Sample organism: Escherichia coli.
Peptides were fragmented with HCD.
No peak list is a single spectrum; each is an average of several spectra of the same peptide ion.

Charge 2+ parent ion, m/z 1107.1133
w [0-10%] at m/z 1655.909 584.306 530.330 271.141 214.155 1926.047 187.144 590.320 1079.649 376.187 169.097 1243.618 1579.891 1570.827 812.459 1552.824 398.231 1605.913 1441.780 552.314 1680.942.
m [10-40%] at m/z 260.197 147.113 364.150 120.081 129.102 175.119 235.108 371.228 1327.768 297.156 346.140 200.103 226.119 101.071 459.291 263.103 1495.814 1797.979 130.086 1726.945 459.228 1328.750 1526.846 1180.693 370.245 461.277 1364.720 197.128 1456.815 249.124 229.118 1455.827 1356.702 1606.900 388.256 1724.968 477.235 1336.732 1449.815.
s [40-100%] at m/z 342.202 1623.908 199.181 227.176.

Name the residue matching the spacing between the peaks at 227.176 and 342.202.
A difference of 115.026 is observed; it matches aspartate (D), residue mass 115.027.

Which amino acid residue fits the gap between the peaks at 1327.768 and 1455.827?
It works out to 128.059, which fits glutamine (Q) (residue mass 128.059).

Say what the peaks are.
[(169.097, "y1 +K-(na)"), (552.314, "y5"), (1079.649, "y10"), (1180.693, "y11 +T"), (1327.768, "y12 +F"), (1455.827, "y13 +Q"), (1526.846, "y14 +A"), (1623.908, "y15 +P"), (812.459, "y15^2"), (1724.968, "y16 +T"), (227.176, "b2 +LL"), (342.202, "b3 +D"), (590.320, "b5 +FT"), (1605.913, "y15-H2O"), (1606.900, "y15-NH3"), (199.181, "a2"), (271.141, "int. AAQ"), (297.156, "int. PAQ"), (346.140, "int. DFT-H2O"), (364.150, "int. DFT"), (376.187, "int. LDF"), (477.235, "int. LDFT"), (101.071, "Q immonium"), (120.081, "F immonium"), (1328.750, "y12 iso1"), (1456.815, "y13 iso1")]

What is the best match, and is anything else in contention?
LLDFTPAQFTSLLTLAAQLK and a sodium ion in place of a proton (+21.982 Da), position not fixed by the fragments
Match confidence: very strong, 99%
Competing matches: none